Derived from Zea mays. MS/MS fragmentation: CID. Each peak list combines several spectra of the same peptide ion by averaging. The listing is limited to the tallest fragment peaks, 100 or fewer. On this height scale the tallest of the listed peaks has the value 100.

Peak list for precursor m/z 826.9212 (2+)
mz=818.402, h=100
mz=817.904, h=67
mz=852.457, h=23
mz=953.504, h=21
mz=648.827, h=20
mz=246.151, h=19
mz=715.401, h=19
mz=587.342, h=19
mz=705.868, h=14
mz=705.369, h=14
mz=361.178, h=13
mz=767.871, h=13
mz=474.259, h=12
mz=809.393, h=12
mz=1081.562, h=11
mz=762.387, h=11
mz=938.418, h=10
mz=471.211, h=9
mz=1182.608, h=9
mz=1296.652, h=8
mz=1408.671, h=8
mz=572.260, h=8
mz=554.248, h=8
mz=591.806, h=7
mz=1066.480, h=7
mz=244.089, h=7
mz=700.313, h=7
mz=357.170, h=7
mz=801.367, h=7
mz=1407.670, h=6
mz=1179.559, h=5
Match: ENINTQTHQLIDAR (0.99)
PTMs: none; Molecular formula: C68H113N23O25; Matched intensity: 95%
Assignments: 244.089 [b2], 246.151 [y2], 357.170 [b3], 361.178 [y3], 471.211 [b4], 474.259 [y4], 554.248 [b5-H2O], 572.260 [b5], 587.342 [y5], 591.806 [y10(2+)], 648.827 [y11(2+)], 700.313 [b6], 705.369 [y12(2+)], 705.868 [y12(2+) isotope], 715.401 [y6], 762.387 [y13(2+)], 801.367 [b7], 817.904 [parent-H2O(2+)], 818.402 [parent-NH3(2+)], 852.457 [y7], 938.418 [b8], 953.504 [y8], 1066.480 [b9], 1081.562 [y9], 1179.559 [b10], 1182.608 [y10], 1296.652 [y11], 1407.670 [b12], 1408.671 [b12 isotope]